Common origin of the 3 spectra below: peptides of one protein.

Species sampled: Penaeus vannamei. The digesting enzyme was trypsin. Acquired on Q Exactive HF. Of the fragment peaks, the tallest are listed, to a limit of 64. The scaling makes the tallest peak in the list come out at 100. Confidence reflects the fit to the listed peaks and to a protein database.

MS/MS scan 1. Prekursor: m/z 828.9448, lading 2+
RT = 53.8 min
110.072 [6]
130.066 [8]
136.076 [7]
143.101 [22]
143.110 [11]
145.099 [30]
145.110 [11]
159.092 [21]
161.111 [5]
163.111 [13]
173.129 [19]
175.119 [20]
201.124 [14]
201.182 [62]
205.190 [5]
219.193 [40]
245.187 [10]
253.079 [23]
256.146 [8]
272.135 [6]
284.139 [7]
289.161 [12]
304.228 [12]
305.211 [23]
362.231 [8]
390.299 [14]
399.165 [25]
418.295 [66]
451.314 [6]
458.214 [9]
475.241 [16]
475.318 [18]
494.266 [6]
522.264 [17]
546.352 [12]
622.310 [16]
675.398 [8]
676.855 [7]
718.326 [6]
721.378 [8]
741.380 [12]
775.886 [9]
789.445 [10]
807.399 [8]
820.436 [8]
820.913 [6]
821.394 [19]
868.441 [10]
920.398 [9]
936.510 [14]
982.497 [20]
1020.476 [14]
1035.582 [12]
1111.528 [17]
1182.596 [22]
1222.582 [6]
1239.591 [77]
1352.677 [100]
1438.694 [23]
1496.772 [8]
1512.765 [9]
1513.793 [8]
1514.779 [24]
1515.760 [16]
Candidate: (+304.21)-LGAENFVFWGGR (prob. 0.99)
Annotated peaks: 175.119 = y1 | 289.161 = y3 | 475.241 = y4 | 622.310 = y5 | 721.378 = y6 | 868.441 = y7 | 982.497 = y8 | 1111.528 = y9 | 1239.591 = y11 | 418.295 = b1 | 475.318 = b2 | 546.352 = b3 | 675.398 = b4 | 789.445 = b5 | 936.510 = b6 | 1035.582 = b7 | 272.135 = y3-17 | 458.214 = y4-17 | 390.299 = a1 | 820.436 = precursor-17(2+) | 159.092 = immonium W | 305.211 = cleaved tag

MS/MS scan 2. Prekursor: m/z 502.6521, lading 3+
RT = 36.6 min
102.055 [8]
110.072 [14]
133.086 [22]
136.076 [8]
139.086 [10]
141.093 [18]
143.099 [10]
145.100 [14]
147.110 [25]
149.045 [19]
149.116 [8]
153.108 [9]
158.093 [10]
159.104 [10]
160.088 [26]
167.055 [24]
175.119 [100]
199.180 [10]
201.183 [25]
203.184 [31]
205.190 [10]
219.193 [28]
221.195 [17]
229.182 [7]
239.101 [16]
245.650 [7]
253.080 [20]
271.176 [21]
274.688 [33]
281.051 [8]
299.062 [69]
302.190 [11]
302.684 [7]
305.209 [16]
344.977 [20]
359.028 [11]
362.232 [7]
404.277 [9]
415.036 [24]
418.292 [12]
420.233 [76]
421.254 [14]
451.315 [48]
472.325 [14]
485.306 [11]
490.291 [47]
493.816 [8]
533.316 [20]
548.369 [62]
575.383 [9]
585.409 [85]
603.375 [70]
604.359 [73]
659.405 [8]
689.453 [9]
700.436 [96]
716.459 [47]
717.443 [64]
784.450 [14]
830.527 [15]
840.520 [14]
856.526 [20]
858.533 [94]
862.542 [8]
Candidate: (+304.21)-GQLLIEPK(+304.21) (prob. 0.99)
Annotated peaks: 451.315 = y1 | 548.369 = y2 | 274.688 = y2(2+) | 362.232 = b1 | 490.291 = b2 | 603.375 = b3 | 716.459 = b4 | 659.405 = y3-18 | 575.383 = a3 | 102.055 = immonium E | 305.209 = cleaved tag

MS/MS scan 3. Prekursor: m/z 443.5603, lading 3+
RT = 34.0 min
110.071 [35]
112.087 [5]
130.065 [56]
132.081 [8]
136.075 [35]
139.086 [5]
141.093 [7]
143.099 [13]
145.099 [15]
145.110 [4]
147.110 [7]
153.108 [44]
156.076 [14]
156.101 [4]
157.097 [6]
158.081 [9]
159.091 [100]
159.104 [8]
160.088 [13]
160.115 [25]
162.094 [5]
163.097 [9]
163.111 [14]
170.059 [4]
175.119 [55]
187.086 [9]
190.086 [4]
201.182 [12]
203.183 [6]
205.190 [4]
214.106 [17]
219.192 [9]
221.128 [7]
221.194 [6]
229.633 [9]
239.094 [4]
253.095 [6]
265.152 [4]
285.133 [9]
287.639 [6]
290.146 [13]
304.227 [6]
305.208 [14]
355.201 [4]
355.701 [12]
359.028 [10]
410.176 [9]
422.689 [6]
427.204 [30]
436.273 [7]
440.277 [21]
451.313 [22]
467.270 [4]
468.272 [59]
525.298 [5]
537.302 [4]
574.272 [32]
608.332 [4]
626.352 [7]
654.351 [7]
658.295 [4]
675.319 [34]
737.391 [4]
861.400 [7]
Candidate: (+304.21)-YWTFHDR (prob. 0.99)
Annotated peaks: 175.119 = y1 | 290.146 = y2 | 427.204 = y3 | 214.106 = y3(2+) | 574.272 = y4 | 287.639 = y4(2+) | 675.319 = y5 | 861.400 = y6 | 468.272 = b1 | 654.351 = b2 | 410.176 = y3-17 | 658.295 = y5-17 | 422.689 = y6-17(2+) | 737.391 = b3-18 | 440.277 = a1 | 285.133 = internal FH | 110.071 = immonium H | 112.087 = immonium R-17 | 136.075 = immonium Y | 159.091 = immonium W

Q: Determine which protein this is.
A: Xylose isomerase (C7M84_007987, A0A3R7PJ76).

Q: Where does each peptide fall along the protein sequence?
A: YWTFHDR (351-357), LGAENFVFWGGR (450-461), GQLLIEPK (497-504).

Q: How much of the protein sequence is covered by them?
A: Together they cover 27 out of 630 residues (4%).